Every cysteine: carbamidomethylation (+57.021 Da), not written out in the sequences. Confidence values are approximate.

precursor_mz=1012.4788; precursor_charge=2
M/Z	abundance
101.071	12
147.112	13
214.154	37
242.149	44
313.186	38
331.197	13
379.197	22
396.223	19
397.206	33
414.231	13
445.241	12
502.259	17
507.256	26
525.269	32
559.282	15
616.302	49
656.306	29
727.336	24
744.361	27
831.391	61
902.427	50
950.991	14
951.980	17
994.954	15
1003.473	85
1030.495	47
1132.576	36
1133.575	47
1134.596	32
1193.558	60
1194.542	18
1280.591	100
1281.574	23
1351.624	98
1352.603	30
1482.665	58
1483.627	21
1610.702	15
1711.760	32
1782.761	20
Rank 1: QLATQMASYQASQGGGGGPSK
Match confidence: 0.99
Could also be: n/a
PTMs: none; Elemental formula: C83H134N26O31S; Monoisotopic mass: 2022.9429 Da; Error: +0.1 ppm; Bonds covered: 17 of 20; Source protein: Mitochondrial import receptor subunit TOM20 (AXG93_154s1690, A0A176VL76); Position in protein: 144-164; Stretches of unproven order: Q1-L2, P19-S20
Matched peaks: y1 at 147.112, y3 at 331.197, y5 at 445.241, y6 at 502.259, y7 at 559.282, y8 at 616.302, y11 at 902.427, y12 at 1030.495, y15 at 1351.624, y16 at 1482.665, y17 at 1610.702, y18 at 1711.760, b2 at 242.149, b3 at 313.186, b4 at 414.231, b7 at 744.361, b8 at 831.391, b11 at 1193.558, b12 at 1280.591, b4-H2O at 396.223, b4-NH3 at 397.206, b5-NH3 at 525.269, b6-NH3 at 656.306, b7-NH3 at 727.336, a1 at 101.071, a2 at 214.154, precursor-H2O 2+ at 1003.473

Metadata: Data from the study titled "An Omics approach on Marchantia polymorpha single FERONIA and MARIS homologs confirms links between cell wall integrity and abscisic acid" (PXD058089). The sample under study is from Marchantia polymorpha. Sample conditions: run type: fraction series; material: thallus with rhizoids; pooled conditions: Tak-1, Tak-2, Mpfer-1, Mpmri-1; extract: strong cation exchange fractionation; fraction: SCX fraction 5. Proteolytic enzyme: trypsin. The measurements used Q Exactive Plus as the mass spectrometer and HCD for fragmentation.